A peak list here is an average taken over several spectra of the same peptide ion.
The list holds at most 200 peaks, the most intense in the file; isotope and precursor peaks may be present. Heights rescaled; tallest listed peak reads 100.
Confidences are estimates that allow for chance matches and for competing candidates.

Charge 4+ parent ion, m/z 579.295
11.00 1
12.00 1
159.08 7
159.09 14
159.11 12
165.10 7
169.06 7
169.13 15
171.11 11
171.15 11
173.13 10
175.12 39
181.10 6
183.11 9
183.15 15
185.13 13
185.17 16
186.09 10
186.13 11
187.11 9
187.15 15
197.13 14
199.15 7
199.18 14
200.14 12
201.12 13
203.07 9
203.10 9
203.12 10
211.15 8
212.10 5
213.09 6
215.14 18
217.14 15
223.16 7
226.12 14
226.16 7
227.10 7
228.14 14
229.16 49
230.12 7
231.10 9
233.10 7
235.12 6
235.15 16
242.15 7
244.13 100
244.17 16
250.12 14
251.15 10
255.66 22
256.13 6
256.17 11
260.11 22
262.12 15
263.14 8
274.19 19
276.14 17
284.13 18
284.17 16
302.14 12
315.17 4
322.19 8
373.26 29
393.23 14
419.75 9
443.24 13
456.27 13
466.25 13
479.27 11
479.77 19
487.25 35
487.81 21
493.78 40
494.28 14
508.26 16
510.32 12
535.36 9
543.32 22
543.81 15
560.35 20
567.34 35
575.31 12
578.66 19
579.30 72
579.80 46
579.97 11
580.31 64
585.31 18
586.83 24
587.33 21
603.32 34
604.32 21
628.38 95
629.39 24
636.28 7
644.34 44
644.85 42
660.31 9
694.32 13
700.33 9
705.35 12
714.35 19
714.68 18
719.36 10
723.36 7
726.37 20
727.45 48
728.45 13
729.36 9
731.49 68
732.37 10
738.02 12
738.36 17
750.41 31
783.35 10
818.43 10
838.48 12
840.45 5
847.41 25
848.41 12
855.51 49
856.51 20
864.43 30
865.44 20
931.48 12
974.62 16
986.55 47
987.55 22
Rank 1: KLMTEFNYN[Deamidated]SVMQVPRVEK, 0.99
Modifications: deamidation on N9
Theoretical neutral mass: 2313.1497 Da
Explained intensity: 36%
Bond coverage: 11 of 18
Taxon: Escherichia coli
Marked peaks:
- 628.38: y5+
- 727.45: y6+
- 855.51: y7+
- 986.55: y8+
- 493.78: y8++
- 543.32: y9++
- 586.83: y10++
- 644.34: y11++
- 729.36: y18+++
- 603.32: b5+
- 864.43: b7+
- 723.36: b18+++
- 838.48: y7-NH3+
- 419.75: y7-NH3++
- 456.27: b4-H2O+
- 585.31: b5-H2O+
- 732.37: b6-H2O+
- 847.41: b7-NH3+
- 579.30: prec++++
- 284.13: int(N[Deamidated]SV-H2O)
- 302.14: int(N[Deamidated]SV)
- 494.28: y8++ 13C
- 543.81: y9++ 13C
- 587.33: y10++ 13C
- 604.32: b5+ 13C
- 629.39: y5+ 13C
- 644.85: y11++ 13C
- 728.45: y6+ 13C
- 848.41: b7-NH3+ 13C
- 856.51: y7+ 13C
- 865.44: b7+ 13C
- 987.55: y8+ 13C

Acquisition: Sample: Escherichia coli. The peptide ions were fragmented by HCD.